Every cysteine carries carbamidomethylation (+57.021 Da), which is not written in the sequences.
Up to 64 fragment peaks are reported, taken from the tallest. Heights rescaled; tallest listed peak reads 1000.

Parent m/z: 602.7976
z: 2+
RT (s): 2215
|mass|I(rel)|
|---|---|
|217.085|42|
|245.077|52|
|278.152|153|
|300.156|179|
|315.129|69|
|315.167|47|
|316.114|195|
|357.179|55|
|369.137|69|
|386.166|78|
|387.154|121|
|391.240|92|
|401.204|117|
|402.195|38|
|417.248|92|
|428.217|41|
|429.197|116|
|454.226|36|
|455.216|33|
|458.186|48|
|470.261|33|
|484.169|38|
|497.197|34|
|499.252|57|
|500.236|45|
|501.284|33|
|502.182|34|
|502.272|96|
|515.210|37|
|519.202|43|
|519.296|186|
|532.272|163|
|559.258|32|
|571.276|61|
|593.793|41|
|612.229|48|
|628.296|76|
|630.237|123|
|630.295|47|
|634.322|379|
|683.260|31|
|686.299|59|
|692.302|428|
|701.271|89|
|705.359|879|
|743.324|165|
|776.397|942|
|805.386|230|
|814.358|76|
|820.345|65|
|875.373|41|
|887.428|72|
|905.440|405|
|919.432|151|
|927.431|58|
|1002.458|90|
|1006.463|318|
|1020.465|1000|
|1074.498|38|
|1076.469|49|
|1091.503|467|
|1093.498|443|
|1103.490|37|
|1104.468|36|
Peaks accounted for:
  278.15 y2 +MK
  391.24 y3 +I
  519.30 y4 +Q
  634.32 y5 +D
  705.36 y6 +A
  776.40 y7 +A
  905.44 y8 +E
  1020.47 y9 +D
  1091.50 y10 +A
  300.16 b3 +LAD
  429.20 b4 +E
  500.24 b5 +A
  571.28 b6 +A
  686.30 b7 +D
  814.36 b8 +Q
  501.28 y4-H2O
  502.27 y4-NH3
  887.43 y8-H2O
  1002.46 y9-H2O
  401.20 a4
  593.79 p-H2O++
  245.08 DE internal
  315.13 ADQ internal
  316.11 ADE internal
  357.18 DQI internal
  386.17 AADQ internal
  387.15 ADEA internal
  428.22 ADQI internal
First choice: LADEAADQIMK
Confidence: confident
Molecular formula: C50H85N13O19S | Share of listed intensity explained: 65% | Bonds covered: 9 of 10 | Order taken from the database: M10-K11

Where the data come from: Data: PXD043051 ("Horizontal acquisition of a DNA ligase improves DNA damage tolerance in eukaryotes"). Sample source (organism): Adineta vaga. Sample conditions: material: whole animal soluble protein extract. The protease used was trypsin. Data acquired on timsTOF Pro.